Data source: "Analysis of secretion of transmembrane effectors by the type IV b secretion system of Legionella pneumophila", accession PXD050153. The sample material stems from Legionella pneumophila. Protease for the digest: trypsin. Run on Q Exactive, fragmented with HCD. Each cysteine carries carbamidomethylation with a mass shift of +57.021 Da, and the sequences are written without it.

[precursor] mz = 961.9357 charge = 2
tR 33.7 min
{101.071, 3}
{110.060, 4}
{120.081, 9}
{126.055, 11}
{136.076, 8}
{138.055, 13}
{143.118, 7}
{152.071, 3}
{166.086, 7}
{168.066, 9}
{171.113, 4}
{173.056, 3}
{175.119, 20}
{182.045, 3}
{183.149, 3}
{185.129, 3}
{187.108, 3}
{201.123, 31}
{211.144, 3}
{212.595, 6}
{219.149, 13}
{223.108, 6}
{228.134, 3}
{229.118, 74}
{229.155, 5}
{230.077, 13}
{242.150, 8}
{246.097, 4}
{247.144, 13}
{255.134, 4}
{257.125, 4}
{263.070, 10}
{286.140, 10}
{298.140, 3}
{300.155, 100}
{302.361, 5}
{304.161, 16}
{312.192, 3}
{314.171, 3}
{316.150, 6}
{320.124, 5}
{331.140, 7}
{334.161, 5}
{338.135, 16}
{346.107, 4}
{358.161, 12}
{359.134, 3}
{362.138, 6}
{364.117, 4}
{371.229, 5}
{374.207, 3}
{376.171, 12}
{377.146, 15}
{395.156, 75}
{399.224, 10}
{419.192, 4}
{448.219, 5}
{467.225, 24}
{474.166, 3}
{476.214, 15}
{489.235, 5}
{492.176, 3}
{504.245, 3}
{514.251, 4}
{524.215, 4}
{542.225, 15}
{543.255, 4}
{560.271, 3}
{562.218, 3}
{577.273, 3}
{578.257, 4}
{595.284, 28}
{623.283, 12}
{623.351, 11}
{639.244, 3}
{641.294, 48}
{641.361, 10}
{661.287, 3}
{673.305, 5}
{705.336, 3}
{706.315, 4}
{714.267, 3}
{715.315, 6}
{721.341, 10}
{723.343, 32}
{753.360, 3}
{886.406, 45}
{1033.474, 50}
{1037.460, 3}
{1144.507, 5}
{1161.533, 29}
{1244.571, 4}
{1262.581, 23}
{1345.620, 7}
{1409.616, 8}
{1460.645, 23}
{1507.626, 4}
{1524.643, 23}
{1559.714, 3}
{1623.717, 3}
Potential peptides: {"DLAVDM(ox)TQFYQQYER": "99%"}
Mods: oxidation on M6 | Chemical formula: C84H123N21O29S | Theoretical neutral mass: 1921.8516 Da | Error: +2.7 ppm | Cleavages seen: 13 of 14 | Neutral mass: 1921.857 Da | Residues the ladder does not order: D1-L2
Peak assignments: 101.071: imm Q; 120.081: imm F; 136.076: imm Y; 143.118: internal AV-CO; 171.113: internal AV; 175.119: y1; 185.129: internal LA; 201.123: a2; 229.118: b2; 257.125: internal QQ; 263.070: internal DM(ox); 286.140: internal AVD; 300.155: b3; 304.161: y2; 346.107: internal DM(ox)T-H2O; 362.138: internal VDM(ox); 364.117: internal DM(ox)T; 371.229: a4; 399.224: b4; 467.225: y3; 492.176: internal DM(ox)TQ; 514.251: b5; 524.215: internal M(ox)TQF; 577.273: y4-H2O; 578.257: y4-NH3; 595.284: y4; 623.283: y9-NH3^2+; 661.287: b6; 705.336: y5-H2O; 706.315: y5-NH3; 723.343: y5; 886.406: y6; 1033.474: y7; 1037.460: b9; 1144.507: y8-NH3; 1161.533: y8; 1244.571: y9-H2O; 1262.581: y9; 1345.620: y10-CH4SO; 1409.616: y10; 1460.645: y11-CH4SO; 1507.626: y11-NH3; 1524.643: y11; 1559.714: y12-CH4SO; 1623.717: y12